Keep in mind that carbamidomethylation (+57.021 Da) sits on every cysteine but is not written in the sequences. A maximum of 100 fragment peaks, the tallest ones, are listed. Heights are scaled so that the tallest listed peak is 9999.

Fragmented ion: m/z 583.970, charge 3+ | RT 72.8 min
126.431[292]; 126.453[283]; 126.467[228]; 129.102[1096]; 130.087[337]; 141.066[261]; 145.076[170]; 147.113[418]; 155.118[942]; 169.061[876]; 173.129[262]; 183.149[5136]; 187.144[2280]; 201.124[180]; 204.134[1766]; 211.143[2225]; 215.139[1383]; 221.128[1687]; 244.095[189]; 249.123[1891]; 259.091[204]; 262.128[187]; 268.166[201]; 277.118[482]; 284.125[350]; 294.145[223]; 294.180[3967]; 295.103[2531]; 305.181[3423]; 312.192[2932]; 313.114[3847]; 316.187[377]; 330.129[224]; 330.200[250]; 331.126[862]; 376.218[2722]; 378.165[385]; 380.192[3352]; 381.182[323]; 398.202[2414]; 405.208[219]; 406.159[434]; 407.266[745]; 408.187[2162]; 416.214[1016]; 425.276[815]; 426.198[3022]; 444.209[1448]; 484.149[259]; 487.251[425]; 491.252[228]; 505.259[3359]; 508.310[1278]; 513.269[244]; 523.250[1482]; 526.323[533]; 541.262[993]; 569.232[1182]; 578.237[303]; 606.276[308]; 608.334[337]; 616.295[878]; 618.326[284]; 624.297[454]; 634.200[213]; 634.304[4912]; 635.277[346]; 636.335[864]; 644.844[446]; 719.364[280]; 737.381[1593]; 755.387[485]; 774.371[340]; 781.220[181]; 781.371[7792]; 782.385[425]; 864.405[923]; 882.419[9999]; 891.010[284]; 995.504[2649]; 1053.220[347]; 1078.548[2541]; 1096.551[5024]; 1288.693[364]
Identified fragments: y1-H2O 129.102, y1-NH3 130.087, y1 147.113, b2-H2O 169.061, SI-CO internal 173.129, IP-CO internal 183.149, IT-CO internal 187.144, SI internal 201.124, y2 204.134, IP internal 211.143, IT internal 215.139, TF-CO internal 221.128, b3 244.095, TF internal 249.123, EE internal 259.091, FE internal 277.118, PIT-H2O internal 294.180, y3 305.181, PIT internal 312.192, b4-H2O 313.114, TLT internal 316.187, EEA internal 330.129, b4 331.126, y4 376.218, TFE internal 378.165, FEE internal 406.159, a5 416.214, IPIT internal 425.276, b5-H2O 426.198, b5 444.209, y5-H2O 487.251, LTFE internal 491.252, y5 505.259, a6 513.269, b6-H2O 523.250, PITLT internal 526.323, b6 541.262, y6-H2O 616.295, y6 634.304, b7-H2O 636.335, y12-H2O++ 644.844, b8-H2O 737.381, b8 755.387, y7 781.371, y8-H2O 864.405, y8 882.419, y9 995.504, y10-H2O 1078.548, y10 1096.551
Sequences that fit:
#1 EGGSIPITLTFEEATGK, near certain
Modifications: none
Chemical formula: C77H124N18O28
Calculated monoisotopic mass: 1748.8832 Da
Matched intensity: 80%
Cleavages seen: 14 of 16
Protein match: Peptidase M20 dimerisation domain-containing protein (SMACR_06937, A0A8S8ZS56)
Protein positions: 470-486
Neutral mass: 1748.888 Da

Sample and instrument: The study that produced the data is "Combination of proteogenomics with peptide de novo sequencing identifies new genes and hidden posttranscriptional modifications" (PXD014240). The biological source of the sample is Sordaria macrospora. The sample: strain: R19027 (wild type); genotype: wild type; genome: PRJNA391581; material: mycelium; time: 7 days; medium: BMM liquid medium; method: trypsin digestion, pH 8. The protease used was trypsin.